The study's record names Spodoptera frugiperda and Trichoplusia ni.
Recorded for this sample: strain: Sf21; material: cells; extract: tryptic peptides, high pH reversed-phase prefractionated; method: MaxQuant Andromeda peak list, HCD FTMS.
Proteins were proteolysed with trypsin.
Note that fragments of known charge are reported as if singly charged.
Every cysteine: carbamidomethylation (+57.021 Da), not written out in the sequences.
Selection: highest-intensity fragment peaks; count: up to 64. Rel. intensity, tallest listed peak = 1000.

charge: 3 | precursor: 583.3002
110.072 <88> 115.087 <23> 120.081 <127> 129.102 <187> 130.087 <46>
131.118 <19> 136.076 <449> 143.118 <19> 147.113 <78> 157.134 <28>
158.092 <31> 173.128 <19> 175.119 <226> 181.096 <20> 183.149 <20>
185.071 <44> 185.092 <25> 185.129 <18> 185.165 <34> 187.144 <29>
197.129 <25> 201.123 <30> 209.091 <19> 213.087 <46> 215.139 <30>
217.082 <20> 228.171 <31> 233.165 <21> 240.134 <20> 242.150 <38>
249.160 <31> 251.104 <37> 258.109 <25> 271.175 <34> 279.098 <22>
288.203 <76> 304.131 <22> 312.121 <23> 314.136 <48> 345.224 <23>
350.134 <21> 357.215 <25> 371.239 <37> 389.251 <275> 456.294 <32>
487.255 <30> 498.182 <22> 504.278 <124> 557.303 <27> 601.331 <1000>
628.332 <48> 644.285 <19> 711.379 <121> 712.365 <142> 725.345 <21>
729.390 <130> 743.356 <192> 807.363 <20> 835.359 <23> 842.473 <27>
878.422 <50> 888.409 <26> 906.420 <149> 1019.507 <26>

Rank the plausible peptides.
VKEEAADYLQPDTIR (confidence 98%)

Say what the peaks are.
  601.331 y5
  136.076 Y immonium
  389.251 y3
  175.119 y1
  743.356 b7
  906.420 b8
  712.365 y6-NH3
  729.390 y6
  504.278 y4
  711.379 y6-H2O
  288.203 y2
  878.422 a8
  628.332 b6
  314.136 PDT internal
  213.087 PD internal
  242.150 LQ internal
  371.239 y3-H2O
  251.104 DY-CO internal
  271.175 y2-NH3
  228.171 b2
  158.092 y1-NH3
  487.255 y4-NH3
  215.139 TI internal
  187.144 TI-CO internal
  842.473 y7
  1019.507 b9
  888.409 b8-H2O
  197.129 TI-H2O internal
  185.092 PD-CO internal
  357.215 b3
  258.109 AAD internal
  279.098 DY internal
  725.345 b7-H2O
  350.134 ADY internal
  217.082 DT internal

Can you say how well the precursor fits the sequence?
From the calculated m/z, 583.3002, an error of 0.0 ppm follows.

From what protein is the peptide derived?
Endoplasmin (LOC118262141, A0A9R0EES5, Spodoptera frugiperda), residues 255 to 269; number of other genes with the same peptide: 3.

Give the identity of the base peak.
The signal at m/z 601.331 corresponds to y5, namely the last 5 residues (PDTIR), charge 1+.